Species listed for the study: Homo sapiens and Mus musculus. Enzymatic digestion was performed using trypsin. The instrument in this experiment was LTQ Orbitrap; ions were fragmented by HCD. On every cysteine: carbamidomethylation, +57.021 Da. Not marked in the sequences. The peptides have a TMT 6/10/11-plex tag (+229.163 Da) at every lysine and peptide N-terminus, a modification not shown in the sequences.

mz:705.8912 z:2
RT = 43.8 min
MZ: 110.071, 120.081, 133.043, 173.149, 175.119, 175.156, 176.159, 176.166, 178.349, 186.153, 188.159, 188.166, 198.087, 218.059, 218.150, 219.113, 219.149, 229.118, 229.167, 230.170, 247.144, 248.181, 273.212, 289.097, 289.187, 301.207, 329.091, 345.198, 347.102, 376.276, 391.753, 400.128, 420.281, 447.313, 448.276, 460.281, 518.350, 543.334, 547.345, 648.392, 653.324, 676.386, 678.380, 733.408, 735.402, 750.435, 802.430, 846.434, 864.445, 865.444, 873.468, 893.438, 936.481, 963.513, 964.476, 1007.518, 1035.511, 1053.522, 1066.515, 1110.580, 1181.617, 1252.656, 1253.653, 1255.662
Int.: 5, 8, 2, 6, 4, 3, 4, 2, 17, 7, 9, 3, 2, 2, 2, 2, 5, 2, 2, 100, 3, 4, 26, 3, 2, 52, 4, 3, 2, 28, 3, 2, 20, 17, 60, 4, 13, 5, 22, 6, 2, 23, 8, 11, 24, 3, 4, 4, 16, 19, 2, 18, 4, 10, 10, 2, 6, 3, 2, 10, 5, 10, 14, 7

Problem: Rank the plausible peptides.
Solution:
1. AFVEGCAAK | almost certain, 99%

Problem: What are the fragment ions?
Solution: immonium F at 120.081; immonium C(cam) at 133.043; GC internal at 218.059; FV-CO internal at 219.149; VE internal at 229.118; cleaved tag at 230.170; FV internal at 247.144; a1 at 273.212; GCA internal at 289.097; b1 at 301.207; EGC-H2O internal at 329.091; EGC internal at 347.102; y1 at 376.276; a2 at 420.281; y2 at 447.313; b2 at 448.276; y3 at 518.350; b3 at 547.345; a4 at 648.392; b4 at 676.386; y4 at 678.380; b5 at 733.408; y5 at 735.402; y6-H2O at 846.434; y6 at 864.445; a6 at 865.444; b6 at 893.438; a7 at 936.481; y7 at 963.513; b7 at 964.476; a8 at 1007.518; b8 at 1035.511; y8 at 1110.580

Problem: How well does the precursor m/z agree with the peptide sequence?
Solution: The error is -4.5 ppm relative to the theoretical m/z of 705.8944.

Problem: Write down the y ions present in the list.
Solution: y1, y2, y3, y4, y5, y6, y7 and y8.

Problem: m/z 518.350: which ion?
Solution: m/z: 518.350 | Ion: y3 | Description: the last 3 residues (AAK), charge 1+

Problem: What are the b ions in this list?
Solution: b1, b2, b3, b4, b5, b6, b7 and b8.